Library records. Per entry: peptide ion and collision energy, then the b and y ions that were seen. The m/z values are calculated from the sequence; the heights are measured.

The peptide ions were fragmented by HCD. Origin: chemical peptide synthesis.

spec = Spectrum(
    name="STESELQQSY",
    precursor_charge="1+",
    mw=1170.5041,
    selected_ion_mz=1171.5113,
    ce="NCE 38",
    msms=[
    (182.08,70,"y1"),
    (189.09,100,"b2"),
    (269.11,66,"y2"),
    (318.13,70,"b3"),
    (397.17,8,"y3"),
    (405.16,45,"b4"),
    (534.20,34,"b5"),
    (647.29,11,"b6")
]
)

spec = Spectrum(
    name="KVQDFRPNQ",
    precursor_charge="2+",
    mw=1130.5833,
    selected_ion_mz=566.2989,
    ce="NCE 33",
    msms=[
    (147.08,11,"y1"),
    (228.17,30,"b2"),
    (261.12,4,"y2"),
    (356.23,11,"b3"),
    (358.17,24,"y3"),
    (452.72,4,"y7^2+"),
    (471.26,24,"b4"),
    (493.26,9,"b8^2+"),
    (514.27,11,"y4"),
    (661.34,74,"y5"),
    (774.43,7,"b6"),
    (776.37,41,"y6"),
    (904.43,100,"y7"),
    (985.52,4,"b8"),
    (1003.50,57,"y8")
]
)

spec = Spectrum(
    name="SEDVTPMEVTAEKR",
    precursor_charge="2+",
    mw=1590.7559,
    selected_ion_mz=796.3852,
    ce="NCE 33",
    msms=[
    (175.12,7,"y1"),
    (217.08,14,"b2"),
    (303.21,10,"y2"),
    (332.11,53,"b3"),
    (431.18,10,"b4"),
    (503.29,3,"y4"),
    (530.78,22,"y9^2+"),
    (532.22,12,"b5"),
    (581.30,10,"y10^2+"),
    (604.34,9,"y5"),
    (703.41,10,"y6"),
    (832.45,12,"y7"),
    (963.49,9,"y8"),
    (1060.55,100,"y9"),
    (1161.59,26,"y10"),
    (1260.66,3,"y11"),
    (1375.69,3,"y12")
]
)